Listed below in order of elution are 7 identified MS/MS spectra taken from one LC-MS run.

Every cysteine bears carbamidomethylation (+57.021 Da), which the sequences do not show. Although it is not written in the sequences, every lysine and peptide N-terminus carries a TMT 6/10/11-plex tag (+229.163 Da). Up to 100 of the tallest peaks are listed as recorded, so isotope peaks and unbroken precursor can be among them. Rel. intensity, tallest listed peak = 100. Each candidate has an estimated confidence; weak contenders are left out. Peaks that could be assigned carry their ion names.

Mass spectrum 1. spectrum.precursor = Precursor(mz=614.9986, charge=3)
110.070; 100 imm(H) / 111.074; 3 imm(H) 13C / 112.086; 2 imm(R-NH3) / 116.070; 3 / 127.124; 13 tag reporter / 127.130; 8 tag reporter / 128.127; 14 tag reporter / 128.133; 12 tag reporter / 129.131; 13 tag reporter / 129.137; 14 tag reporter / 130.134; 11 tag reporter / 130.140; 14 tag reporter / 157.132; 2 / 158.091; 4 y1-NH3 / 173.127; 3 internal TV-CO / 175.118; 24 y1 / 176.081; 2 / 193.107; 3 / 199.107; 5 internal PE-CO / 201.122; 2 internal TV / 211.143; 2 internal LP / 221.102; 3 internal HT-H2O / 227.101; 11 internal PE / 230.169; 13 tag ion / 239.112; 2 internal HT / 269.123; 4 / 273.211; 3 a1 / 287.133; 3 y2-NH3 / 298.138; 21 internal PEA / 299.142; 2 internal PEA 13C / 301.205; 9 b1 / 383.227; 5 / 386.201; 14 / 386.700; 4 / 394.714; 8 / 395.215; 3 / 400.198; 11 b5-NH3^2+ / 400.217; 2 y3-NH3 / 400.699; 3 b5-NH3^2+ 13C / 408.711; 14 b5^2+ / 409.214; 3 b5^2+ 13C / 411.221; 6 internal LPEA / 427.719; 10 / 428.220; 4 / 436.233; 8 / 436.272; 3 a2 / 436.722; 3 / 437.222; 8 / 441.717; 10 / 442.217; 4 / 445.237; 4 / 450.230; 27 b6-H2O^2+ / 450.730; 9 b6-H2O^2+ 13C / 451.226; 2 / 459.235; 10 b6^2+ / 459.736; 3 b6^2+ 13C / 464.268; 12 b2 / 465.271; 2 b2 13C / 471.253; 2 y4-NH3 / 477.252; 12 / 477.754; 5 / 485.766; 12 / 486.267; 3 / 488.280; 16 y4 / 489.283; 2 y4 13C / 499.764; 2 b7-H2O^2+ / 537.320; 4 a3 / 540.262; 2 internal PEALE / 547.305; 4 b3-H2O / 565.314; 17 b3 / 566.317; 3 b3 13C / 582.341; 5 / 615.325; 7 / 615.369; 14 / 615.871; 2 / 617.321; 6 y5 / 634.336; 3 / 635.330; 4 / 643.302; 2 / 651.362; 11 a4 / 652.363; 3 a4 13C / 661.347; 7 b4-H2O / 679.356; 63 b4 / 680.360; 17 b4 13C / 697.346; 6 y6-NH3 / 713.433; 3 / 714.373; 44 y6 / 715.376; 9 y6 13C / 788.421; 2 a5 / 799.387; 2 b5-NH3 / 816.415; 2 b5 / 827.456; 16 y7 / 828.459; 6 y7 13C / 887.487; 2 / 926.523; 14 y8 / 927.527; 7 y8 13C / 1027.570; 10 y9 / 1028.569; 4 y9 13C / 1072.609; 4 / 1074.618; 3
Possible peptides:
#1 AYTNHTVLPEALER [99%]
Backbone bonds with an ion: 11 of 13; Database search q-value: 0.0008; Specificity: one end was not made by the enzyme; Order not shown by the fragments: A11-E13

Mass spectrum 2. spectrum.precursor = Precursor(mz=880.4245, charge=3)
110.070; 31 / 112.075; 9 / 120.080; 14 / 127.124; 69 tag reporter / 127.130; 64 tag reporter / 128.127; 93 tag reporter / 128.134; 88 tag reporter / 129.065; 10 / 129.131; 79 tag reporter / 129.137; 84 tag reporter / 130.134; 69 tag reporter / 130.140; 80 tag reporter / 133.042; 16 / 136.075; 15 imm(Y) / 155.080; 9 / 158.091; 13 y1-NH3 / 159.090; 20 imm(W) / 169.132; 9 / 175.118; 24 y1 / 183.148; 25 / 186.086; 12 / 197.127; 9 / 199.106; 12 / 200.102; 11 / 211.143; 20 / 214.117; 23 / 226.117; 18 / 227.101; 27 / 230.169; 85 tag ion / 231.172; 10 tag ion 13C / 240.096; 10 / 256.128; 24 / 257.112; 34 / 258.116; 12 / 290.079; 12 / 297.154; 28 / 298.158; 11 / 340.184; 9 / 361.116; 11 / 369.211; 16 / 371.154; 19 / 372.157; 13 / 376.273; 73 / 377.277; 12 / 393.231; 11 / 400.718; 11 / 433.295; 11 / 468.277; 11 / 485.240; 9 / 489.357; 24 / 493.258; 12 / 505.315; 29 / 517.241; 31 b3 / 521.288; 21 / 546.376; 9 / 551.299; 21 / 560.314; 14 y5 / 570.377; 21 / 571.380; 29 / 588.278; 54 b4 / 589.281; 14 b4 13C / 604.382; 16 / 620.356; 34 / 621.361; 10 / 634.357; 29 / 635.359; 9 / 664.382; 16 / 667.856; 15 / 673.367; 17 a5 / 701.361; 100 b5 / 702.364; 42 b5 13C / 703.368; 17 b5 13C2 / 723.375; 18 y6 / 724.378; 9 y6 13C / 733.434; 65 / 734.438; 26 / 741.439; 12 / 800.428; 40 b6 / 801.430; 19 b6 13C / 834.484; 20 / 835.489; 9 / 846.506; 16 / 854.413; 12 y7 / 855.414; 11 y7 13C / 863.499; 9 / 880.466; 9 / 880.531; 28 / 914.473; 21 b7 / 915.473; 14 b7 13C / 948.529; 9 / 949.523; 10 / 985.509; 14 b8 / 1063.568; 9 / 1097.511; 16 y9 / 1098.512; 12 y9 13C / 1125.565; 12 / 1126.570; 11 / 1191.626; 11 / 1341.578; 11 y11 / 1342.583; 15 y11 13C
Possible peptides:
#1 DGDAIVNAQAIDEGWMYGTVQR as its M+1 isotope [99%]
Backbone bonds with an ion: 12 of 21; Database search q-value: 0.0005; Order not shown by the fragments: D1-D3, Q9-I11, D12-E13, G14-W15, G18-Q21

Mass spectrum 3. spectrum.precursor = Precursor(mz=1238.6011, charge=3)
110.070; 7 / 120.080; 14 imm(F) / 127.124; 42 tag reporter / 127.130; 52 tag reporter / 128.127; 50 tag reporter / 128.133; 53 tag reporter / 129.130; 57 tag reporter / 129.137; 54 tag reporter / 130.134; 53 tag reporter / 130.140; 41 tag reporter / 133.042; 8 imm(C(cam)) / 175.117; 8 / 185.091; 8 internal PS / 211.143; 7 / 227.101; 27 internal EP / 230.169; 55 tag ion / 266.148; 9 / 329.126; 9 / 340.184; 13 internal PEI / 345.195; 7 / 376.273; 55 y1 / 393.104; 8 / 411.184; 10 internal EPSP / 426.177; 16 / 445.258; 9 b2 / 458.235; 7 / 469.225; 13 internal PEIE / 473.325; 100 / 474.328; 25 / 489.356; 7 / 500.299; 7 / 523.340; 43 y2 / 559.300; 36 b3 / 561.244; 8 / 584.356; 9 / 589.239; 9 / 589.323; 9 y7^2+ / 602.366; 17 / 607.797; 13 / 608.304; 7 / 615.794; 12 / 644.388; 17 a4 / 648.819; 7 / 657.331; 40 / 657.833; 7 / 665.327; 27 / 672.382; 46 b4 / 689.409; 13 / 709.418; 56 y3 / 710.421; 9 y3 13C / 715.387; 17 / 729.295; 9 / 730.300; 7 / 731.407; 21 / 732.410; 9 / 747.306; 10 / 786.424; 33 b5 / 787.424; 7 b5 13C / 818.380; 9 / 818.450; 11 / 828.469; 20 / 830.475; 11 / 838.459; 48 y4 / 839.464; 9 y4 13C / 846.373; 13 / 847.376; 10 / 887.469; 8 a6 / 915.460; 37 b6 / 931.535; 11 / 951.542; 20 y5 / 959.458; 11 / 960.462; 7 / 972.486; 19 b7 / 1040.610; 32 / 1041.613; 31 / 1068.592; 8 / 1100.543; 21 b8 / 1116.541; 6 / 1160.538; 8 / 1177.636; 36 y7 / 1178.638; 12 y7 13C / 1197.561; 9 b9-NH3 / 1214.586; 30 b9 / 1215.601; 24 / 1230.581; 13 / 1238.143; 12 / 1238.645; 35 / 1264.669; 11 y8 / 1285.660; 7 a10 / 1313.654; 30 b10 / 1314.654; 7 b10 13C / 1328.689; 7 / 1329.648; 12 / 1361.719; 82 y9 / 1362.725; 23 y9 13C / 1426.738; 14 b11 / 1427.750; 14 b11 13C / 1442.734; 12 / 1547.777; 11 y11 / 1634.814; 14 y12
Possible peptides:
#1 SQNINEGQNVLFTCEISGEPSPEIEWFK as its M+3 isotope [90%]
Backbone bonds with an ion: 20 of 27; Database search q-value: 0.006; Order not shown by the fragments: S1-Q2, F12-I16, G18-E19, P22-E23

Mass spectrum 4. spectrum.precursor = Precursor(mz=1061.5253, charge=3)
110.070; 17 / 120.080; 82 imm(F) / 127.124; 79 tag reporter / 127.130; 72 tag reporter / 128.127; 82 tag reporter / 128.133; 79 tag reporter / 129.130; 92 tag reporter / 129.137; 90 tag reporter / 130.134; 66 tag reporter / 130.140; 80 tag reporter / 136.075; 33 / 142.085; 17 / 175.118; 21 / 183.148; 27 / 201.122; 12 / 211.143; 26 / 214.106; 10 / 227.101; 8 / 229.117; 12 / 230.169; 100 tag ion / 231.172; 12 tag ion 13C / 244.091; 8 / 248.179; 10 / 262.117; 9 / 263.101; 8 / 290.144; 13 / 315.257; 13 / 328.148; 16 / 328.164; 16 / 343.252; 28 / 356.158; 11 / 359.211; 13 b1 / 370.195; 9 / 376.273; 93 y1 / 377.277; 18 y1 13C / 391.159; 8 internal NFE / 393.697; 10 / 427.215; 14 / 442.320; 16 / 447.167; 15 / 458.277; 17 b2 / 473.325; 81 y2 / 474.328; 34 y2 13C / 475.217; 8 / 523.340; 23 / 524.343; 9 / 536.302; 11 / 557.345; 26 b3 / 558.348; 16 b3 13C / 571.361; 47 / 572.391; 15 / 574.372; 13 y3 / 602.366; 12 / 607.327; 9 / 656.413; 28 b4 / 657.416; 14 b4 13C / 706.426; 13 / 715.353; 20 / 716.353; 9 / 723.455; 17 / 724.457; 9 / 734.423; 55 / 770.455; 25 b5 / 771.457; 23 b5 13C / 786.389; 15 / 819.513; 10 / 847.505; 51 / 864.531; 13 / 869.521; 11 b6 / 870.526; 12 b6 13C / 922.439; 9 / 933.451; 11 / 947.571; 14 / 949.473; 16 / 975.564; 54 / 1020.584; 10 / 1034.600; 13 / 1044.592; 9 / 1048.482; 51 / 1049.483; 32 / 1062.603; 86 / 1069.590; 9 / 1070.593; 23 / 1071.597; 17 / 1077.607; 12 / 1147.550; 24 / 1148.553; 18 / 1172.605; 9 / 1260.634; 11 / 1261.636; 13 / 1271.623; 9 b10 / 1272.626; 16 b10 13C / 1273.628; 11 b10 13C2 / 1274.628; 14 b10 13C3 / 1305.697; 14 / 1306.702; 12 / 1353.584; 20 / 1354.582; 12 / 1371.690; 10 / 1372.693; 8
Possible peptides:
#1 EVVVNVDDDGVISLNFECDQMTPK as its M+1 isotope [95%]
Backbone bonds with an ion: 10 of 23; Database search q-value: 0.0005; Order not shown by the fragments: D7-G10, V11-M21

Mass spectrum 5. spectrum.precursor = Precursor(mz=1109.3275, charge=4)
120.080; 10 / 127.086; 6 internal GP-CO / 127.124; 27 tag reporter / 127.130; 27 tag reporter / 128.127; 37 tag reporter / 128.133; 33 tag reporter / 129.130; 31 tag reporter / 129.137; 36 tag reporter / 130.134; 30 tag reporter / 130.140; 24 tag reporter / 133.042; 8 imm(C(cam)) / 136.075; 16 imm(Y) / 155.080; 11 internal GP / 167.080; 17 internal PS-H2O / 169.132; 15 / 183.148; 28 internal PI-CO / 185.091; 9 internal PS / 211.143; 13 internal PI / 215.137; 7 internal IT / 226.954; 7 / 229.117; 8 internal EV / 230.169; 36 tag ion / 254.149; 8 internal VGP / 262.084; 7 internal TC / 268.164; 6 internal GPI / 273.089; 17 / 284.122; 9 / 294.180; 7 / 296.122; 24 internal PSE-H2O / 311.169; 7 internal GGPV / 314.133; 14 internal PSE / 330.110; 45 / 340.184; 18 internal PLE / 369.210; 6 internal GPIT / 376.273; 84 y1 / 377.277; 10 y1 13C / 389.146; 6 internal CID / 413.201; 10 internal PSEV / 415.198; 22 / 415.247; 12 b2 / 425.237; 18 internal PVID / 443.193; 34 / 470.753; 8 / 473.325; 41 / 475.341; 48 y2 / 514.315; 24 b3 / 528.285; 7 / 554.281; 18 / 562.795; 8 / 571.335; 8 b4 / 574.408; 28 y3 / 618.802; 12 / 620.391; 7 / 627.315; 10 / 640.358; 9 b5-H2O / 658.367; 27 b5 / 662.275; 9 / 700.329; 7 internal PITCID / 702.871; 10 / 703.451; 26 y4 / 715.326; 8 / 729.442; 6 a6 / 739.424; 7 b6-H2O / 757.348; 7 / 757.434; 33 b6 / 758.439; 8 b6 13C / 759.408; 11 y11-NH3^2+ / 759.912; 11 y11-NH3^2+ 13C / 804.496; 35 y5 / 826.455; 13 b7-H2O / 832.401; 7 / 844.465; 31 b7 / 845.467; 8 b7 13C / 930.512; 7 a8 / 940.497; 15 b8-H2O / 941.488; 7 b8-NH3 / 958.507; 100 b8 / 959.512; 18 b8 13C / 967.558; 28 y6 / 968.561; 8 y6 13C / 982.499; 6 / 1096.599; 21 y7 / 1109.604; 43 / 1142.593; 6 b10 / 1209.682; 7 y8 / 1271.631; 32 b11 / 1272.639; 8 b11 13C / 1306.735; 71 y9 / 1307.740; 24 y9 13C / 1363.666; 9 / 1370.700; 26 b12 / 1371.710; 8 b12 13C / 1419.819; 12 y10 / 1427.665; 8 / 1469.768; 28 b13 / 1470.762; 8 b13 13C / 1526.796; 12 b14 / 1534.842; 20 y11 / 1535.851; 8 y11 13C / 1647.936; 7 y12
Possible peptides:
#1 NAVGSVSNPSEVVGPITCIDSYGGPVIDLPLEYTEVVK as its M+1 isotope [99%]
Backbone bonds with an ion: 24 of 37; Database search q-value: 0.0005; Order not shown by the fragments: N1-A2, P9-S10, P15-V26

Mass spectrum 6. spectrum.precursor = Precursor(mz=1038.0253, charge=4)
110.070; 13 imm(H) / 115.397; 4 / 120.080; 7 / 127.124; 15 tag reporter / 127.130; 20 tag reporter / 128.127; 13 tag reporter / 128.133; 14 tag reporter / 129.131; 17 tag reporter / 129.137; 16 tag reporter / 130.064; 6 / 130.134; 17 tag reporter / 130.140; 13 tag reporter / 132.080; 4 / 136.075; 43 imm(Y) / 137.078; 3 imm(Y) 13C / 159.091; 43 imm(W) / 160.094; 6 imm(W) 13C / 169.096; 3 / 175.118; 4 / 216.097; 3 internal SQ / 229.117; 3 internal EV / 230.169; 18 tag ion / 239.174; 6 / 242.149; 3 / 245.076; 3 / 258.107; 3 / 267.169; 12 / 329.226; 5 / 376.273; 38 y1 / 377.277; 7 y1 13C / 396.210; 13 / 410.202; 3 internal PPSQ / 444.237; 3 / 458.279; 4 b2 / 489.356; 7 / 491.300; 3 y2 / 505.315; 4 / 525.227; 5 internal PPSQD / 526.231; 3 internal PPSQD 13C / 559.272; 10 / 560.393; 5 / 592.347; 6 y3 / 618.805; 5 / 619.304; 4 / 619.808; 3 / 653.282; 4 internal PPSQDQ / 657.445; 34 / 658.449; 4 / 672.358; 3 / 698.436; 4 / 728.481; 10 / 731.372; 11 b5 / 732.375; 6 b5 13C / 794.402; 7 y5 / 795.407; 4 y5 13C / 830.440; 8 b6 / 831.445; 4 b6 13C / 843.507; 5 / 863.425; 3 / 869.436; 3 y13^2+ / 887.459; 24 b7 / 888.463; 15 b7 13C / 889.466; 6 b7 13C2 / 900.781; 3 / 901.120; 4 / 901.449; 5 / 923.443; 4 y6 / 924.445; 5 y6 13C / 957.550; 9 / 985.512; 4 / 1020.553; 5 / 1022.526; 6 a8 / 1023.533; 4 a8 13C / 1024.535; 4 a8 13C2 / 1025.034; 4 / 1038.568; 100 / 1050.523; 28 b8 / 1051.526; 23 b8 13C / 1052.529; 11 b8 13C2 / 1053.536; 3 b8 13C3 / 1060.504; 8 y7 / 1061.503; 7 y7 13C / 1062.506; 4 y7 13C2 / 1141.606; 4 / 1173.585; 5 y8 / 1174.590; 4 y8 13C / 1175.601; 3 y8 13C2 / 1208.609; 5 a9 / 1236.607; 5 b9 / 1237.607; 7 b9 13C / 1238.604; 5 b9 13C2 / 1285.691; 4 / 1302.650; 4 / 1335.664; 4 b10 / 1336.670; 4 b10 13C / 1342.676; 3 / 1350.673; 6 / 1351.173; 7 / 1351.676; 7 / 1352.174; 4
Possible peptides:
#1 LDGSEVGYWVLPPSQDQPLVEANHLLHESDTDK as its M+2 isotope [90%]
#2 LDGSEVGYWVLPPSQDQPLVEAN[+0.9840]HLLHESDTDK as its M+1 isotope [5%]
A deamidated peptide is hard to tell from a heavier isotope of the unmodified one.
Backbone bonds with an ion: 15 of 32; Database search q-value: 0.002; Order not shown by the fragments: L1-D2, G3-E5, L11-V20, E21-L25, S29-D30

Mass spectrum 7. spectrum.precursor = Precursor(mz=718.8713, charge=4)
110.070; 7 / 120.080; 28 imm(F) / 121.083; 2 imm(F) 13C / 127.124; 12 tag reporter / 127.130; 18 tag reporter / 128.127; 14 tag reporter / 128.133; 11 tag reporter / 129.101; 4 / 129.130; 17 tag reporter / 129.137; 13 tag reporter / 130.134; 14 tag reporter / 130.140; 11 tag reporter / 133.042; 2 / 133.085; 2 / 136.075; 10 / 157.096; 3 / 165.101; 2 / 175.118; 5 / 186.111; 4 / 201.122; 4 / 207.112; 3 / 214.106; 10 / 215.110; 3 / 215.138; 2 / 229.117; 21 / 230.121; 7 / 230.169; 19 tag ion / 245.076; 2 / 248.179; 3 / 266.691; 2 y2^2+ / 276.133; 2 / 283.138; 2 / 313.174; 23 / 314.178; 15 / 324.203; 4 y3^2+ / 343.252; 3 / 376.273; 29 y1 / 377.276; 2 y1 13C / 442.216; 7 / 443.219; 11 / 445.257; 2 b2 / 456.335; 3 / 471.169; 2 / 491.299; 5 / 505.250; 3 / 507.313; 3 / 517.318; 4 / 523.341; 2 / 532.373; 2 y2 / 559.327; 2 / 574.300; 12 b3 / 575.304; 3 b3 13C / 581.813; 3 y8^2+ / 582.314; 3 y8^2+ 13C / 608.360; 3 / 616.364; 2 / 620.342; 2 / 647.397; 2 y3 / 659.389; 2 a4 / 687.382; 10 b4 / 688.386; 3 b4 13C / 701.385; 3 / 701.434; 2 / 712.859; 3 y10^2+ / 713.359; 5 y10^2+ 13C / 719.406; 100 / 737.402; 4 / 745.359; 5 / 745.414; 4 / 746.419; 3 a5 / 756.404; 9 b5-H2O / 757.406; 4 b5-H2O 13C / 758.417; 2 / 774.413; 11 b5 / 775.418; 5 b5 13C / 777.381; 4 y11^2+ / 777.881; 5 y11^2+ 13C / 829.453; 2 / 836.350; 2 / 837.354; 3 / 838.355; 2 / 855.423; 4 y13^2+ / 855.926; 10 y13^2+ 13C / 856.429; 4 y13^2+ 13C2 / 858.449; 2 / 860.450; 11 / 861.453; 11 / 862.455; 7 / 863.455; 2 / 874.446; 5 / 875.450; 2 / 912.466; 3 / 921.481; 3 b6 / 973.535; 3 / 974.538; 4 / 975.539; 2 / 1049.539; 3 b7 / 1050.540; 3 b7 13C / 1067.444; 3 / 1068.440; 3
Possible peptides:
#1 NTEISFQLGVEFDEVTADDRK as its M+1 isotope [99%]
Backbone bonds with an ion: 13 of 20; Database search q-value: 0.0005; Order not shown by the fragments: N1-T2, G9-V10, F12-D13, E14-D18

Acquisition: Peptides were produced with trypsin as the protease. Spectra were acquired by HCD fragmentation.